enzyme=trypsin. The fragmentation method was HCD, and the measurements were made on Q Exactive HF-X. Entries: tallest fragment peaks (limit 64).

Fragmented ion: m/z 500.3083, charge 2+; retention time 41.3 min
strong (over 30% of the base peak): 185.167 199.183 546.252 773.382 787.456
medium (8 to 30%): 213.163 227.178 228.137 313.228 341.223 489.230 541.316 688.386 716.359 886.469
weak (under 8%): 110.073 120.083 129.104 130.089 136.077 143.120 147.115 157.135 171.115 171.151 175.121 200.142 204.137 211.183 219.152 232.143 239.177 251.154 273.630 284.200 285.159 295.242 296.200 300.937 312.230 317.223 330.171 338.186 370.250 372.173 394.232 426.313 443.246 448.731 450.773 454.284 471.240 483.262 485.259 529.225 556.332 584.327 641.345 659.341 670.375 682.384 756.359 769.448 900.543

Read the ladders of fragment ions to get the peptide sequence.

The precursor appears at m/z 500.3083 with charge 2+; its neutral mass is 998.602 Da.

We read the y series from the C-terminus, starting from water plus a proton (19.018):
y1 147.115: +128.097 = K
y2 204.137: +57.022 = G
y3 317.223: +113.086 = L/I
y4 454.284: +137.061 = H
y5 541.316: +87.032 = S
y6 688.386: +147.070 = F
y7 787.456: +99.070 = V
y8 900.543: +113.087 = L/I
What is left from the last y ion to MH+: 99.07 = V

b ions, from the N-terminus, starting at a proton (1.007):
b2 213.163: +212.156 = maybe L/I + V; order not shown
b3 312.230: +99.067 = V

Answer: the peptide is VIVFSHLGK, with calculated mass 998.591 Da. Telling L from I takes more than these masses.

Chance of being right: 0.99
Identified fragments: immonium H (110.073); immonium F (120.083); y1-H2O (129.104); y1-NH3 (130.089); y1 (147.115); a2 (185.167); y2 (204.137); b2 (213.163); b3 (312.230); y3 (317.223); SHL internal (338.186); FSH internal (372.173); y7^2 (394.232); y8^2 (450.773); y4 (454.284); VFSH internal (471.240); FSHL internal (485.259); y5 (541.316); y6-H2O (670.375); y6 (688.386); y7-H2O (769.448); y7 (787.456); y8 (900.543)
Probable second peptide in the scan: LLGGIGPC(cam)GR/2 at m/z 500.28, with y1 (175.121); b2 (227.178); y2 (232.143); b3 (284.200); b4 (341.223); y4 (489.230); y5 (546.252); y6 (659.341); y7 (716.359); y8 (773.382); y9 (886.469)